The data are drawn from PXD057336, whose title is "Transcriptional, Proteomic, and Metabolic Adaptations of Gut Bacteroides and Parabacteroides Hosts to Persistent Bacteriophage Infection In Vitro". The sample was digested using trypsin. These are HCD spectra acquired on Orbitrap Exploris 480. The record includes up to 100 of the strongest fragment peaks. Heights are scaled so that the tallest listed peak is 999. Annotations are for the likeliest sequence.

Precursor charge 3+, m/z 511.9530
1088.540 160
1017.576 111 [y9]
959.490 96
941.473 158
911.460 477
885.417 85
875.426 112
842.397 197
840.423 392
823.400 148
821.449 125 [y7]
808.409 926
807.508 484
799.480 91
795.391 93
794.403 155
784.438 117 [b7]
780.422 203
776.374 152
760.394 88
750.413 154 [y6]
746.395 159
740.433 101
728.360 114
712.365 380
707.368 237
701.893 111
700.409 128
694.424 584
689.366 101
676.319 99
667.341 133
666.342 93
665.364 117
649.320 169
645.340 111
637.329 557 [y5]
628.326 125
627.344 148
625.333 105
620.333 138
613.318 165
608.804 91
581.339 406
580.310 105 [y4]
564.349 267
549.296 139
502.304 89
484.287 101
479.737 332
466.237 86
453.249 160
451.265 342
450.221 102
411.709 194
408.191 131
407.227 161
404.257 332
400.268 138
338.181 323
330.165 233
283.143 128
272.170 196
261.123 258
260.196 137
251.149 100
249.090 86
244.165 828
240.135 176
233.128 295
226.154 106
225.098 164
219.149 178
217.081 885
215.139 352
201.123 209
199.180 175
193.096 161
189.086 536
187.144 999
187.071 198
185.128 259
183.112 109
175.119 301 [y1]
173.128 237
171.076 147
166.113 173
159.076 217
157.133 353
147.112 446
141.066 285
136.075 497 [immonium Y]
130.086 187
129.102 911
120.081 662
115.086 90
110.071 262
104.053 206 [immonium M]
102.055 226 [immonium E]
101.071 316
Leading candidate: MKEKPVAIGYLER (strong)
Elemental formula: C69H116N18O19S; Calculated monoisotopic mass: 1532.8385 Da; Explained intensity: 10%; Cleavages seen: 6 of 12; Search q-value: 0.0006; Measured neutral mass: 1532.837 Da; Order taken from the database: M1-K4, P5-V6, Y10-E12
Likely also present: IAQSAFYPK/2 at m/z 512.78, with y1 = 147.112 | b2 = 185.128 | y2 = 244.165 | y3 = 407.227 | y5 = 625.333 | y6 = 712.365 | y7 = 840.423 | y8 = 911.460